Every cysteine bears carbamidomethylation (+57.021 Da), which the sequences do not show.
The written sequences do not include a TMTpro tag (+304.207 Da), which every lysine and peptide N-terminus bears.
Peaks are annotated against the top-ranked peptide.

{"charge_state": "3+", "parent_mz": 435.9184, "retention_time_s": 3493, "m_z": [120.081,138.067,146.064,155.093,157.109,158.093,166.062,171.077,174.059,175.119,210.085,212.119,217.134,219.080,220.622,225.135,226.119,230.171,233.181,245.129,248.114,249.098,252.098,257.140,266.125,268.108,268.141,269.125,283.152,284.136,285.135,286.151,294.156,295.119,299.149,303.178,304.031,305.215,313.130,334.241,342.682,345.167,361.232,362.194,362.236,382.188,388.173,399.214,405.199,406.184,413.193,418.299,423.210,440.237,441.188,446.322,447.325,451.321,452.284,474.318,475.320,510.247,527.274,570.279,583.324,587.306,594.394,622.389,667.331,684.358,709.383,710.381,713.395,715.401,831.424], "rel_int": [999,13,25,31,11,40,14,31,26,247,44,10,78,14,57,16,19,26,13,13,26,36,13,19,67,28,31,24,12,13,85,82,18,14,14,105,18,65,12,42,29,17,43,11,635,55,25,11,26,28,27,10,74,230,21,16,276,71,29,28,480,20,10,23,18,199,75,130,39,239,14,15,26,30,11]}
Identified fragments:
175.119 y1 +R
303.178 y2 +Q
440.237 y3 +H
220.622 y3++
587.306 y4 +F
294.156 y4++
684.358 y5 +P
342.682 y5++
831.424 y6 +F
362.236 b1 +G
475.320 b2 +L
622.389 b3 +F
157.109 y1-H2O
158.093 y1-NH3
286.151 y2-NH3
423.210 y3-NH3
570.279 y4-NH3
667.331 y5-NH3
334.241 a1
447.325 a2
594.394 a3
217.134 int FP-CO
245.129 int FP
257.140 int FH-CO
266.125 int HQ
285.135 int FH
382.188 int PFH
413.193 int FHQ
510.247 int PFHQ
120.081 immonium F
305.215 whole tag
Proposed peptide: GLFPFHQR (prob. 0.99)
Theoretical neutral mass: 1304.7314 Da
Matched intensity: 82%
Backbone bonds with an ion: 7 of 7
Observed mass: 1304.733 Da
Stretches of unproven order: none

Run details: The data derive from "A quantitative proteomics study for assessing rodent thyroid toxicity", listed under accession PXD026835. The sample comes from Rattus norvegicus. Sample details: strain: Wistar (RjHan:WI), male; material: liver; fraction: 1. The digestion used trypsin. The instrument in this experiment was Q Exactive HF; ions were fragmented by HCD.